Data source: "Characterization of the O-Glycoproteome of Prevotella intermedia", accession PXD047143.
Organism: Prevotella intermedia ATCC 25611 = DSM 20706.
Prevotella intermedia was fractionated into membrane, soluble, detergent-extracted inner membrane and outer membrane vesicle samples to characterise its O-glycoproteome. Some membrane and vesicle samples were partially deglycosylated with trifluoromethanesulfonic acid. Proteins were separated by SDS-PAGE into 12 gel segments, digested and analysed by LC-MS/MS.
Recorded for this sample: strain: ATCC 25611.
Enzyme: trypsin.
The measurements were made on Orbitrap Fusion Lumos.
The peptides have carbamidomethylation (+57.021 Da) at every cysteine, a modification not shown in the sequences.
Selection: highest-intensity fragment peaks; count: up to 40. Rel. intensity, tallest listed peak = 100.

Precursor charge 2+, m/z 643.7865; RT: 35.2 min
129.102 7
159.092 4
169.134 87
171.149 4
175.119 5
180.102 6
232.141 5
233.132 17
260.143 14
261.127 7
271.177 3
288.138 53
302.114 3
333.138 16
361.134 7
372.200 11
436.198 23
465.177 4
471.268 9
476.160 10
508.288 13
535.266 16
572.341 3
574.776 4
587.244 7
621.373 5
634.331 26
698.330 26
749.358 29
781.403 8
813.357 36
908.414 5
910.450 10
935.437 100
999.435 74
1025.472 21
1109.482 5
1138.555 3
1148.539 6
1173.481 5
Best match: unassigned